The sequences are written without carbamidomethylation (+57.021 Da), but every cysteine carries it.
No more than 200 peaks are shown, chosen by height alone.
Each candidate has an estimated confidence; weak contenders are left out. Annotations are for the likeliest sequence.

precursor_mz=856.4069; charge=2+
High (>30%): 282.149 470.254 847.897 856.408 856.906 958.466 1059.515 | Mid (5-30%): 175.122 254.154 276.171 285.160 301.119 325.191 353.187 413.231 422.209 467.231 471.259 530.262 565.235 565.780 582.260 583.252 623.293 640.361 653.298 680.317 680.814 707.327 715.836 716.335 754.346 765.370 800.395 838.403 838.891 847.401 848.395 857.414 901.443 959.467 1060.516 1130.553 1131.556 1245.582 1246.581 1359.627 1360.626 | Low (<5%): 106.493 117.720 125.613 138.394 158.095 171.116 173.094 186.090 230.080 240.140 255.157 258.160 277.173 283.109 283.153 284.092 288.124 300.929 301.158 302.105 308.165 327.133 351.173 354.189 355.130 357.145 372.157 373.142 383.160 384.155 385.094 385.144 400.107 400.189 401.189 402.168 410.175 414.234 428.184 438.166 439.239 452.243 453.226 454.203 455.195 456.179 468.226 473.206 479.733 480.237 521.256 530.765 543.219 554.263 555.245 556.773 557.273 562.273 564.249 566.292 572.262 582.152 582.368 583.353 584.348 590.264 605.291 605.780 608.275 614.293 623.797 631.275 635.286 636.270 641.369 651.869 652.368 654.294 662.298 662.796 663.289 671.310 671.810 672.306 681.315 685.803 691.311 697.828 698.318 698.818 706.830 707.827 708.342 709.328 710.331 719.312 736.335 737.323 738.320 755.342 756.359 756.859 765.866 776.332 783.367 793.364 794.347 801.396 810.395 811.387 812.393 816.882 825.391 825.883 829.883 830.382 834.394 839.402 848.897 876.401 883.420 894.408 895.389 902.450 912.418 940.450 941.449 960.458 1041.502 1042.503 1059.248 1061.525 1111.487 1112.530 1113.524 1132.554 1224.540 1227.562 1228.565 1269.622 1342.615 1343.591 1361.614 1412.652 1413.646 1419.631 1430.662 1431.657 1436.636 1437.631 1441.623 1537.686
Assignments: 175.122 y1 +R; 276.171 y2 +T; 413.231 y3 +H; 470.254 y4 +G; 640.361 y6 +GI; 800.395 y7 +C; 901.443 y8 +T; 958.466 y9 +G; 479.733 y9^2; 1059.515 y10 +T; 530.262 y10^2; 1130.553 y11 +A; 565.780 y11^2; 1245.582 y12 +D; 623.293 y12^2; 1359.627 y13 +N; 680.317 y13^2; 1430.662 y14 +A; 715.836 y14^2; 765.370 y15^2 +V; 282.149 b3 +[Gln->pyro-Glu]-QAV; 353.187 b4 +A; 467.231 b5 +N; 582.260 b6 +D; 653.298 b7 +A; 754.346 b8 +T; 912.418 b10 +GT; 1436.636 b15; 1537.686 b16 +T; 158.095 y1-NH3; 258.160 y2-H2O; 452.243 y4-H2O; 453.226 y4-NH3; 783.367 y7-NH3; 940.450 y9-H2O; 1041.502 y10-H2O; 521.256 y10-H2O^2; 556.773 y11-H2O^2; 1227.562 y12-H2O; 614.293 y12-H2O^2; 671.310 y13-H2O^2; 671.810 y13-NH3^2; 1412.652 y14-H2O; 1413.646 y14-NH3; 706.830 y14-H2O^2; 707.327 y14-NH3^2; 756.359 y15-H2O^2; 756.859 y15-NH3^2; 564.249 b6-H2O; 565.235 b6-NH3; 635.286 b7-H2O; 636.270 b7-NH3; 736.335 b8-H2O; 737.323 b8-NH3; 793.364 b9-H2O; 794.347 b9-NH3; 894.408 b10-H2O; 895.389 b10-NH3; 1224.540 b13-H2O; 254.154 a3; 325.191 a4; 439.239 a5; 554.263 a6; 847.401 prec-H2O^2; 847.897 prec-NH3^2; 856.408 prec^2; 171.116 int(AV); 173.094 int(AT); 186.090 int(AN); 230.080 int(ND); 285.160 int(VAN); 288.124 int(DAT); 301.119 int(AND); 372.157 int(ANDA); 400.189 int(VAND); 402.168 int(NDAT); 255.157 a3 iso1; 277.173 y2 iso1; 283.153 b3 iso1; 354.189 b4 iso1; 401.189 int(VAND) iso1; 414.234 y3 iso1; 471.259 y4 iso1; 480.237 y9^2 iso1; 530.765 y10^2 iso1; 557.273 y11-H2O^2 iso1; 623.797 y12^2 iso1; 641.369 y6 iso1; 672.306 y13-NH3^2 iso1; 680.814 y13^2 iso1; 681.315 y13^2 iso2; 707.827 y14-NH3^2 iso1; 716.335 y14^2 iso1; 738.320 b8-NH3 iso1; 765.866 y15^2 iso1; 801.396 y7 iso1; 848.395 prec-NH3^2 iso1; 848.897 prec-NH3^2 iso2; 856.906 prec^2 iso1; 857.414 prec^2 iso2; 902.450 y8 iso1; 941.449 y9-H2O iso1; 959.467 y9 iso1; 1042.503 y10-H2O iso1; 1060.516 y10 iso1; 1061.525 y10 iso2; 1131.556 y11 iso1; 1132.554 y11 iso2; 1228.565 y12-H2O iso1; 1246.581 y12 iso1; 1360.626 y13 iso1; 1431.657 y14 iso1; 1437.631 b15 iso1
Best hit: [Gln->pyro-Glu]-QAVANDATGTCGIGHTR - near certain, 99%
Mods: cyclisation to pyroglutamate on the N-terminus | Chemical formula: C68H110N24O26S | Theoretical neutral mass: 1710.7744 Da | Error: +14.5 ppm | Bonds covered: 14 of 16 | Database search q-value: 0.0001 | Protein match: Glutamine--fructose-6-phosphate aminotransferase [isomerizing] (glmS, A0A2X0QFP9) | Observed mass: 1710.799 Da | Stretches of unproven order: Q1-A2, G12-I13

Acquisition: Sample details: material: bacterial cells; medium: meat simulation medium; time: exponential growth phase. Digestion of the proteins employed trypsin. Which instrument and fragmentation? Q Exactive HF-X and HCD.